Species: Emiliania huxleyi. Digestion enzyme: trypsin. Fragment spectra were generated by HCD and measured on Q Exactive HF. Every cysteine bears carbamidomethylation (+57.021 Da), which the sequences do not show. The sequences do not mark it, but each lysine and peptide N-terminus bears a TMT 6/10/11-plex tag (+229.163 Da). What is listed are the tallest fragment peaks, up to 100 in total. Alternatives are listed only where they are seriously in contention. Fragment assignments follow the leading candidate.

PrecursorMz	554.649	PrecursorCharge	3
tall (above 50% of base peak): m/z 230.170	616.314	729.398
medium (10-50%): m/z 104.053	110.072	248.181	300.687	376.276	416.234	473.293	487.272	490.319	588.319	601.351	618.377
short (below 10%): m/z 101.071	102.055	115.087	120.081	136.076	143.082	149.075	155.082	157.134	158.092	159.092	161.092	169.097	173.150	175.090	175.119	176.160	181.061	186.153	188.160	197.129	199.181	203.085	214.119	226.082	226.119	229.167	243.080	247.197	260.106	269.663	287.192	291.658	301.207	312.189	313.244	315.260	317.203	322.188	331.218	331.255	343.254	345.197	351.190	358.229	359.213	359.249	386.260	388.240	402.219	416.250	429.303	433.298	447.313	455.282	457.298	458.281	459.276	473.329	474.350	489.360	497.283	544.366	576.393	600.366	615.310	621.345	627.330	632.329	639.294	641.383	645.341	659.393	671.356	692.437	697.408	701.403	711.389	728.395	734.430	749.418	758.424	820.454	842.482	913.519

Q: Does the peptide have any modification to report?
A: No, there is none to report.

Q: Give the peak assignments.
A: [(376.28, "y1 +K"), (490.32, "y2 +N"), (618.38, "y3 +Q"), (749.42, "y4 +M"), (820.45, "y5 +A"), (287.19, "b1 +G"), (416.23, "b2 +E"), (487.27, "b3 +A"), (616.31, "b4 +E"), (729.40, "b5 +L"), (842.48, "b6 +L"), (913.52, "b7 +A"), (359.25, "y1-NH3"), (473.29, "y2-NH3"), (600.37, "y3-H2O"), (601.35, "y3-NH3"), (402.22, "y5-NH3^2"), (711.39, "b5-H2O"), (388.24, "a2"), (459.28, "a3"), (588.32, "a4"), (701.40, "a5"), (175.09, "int(AM-CO)"), (203.09, "int(AM)"), (260.11, "int(MQ)"), (101.07, "immonium Q"), (102.06, "immonium E"), (104.05, "immonium M"), (230.17, "cleaved tag")]

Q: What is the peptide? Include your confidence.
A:
1. GEAELLAMQNK (almost certain)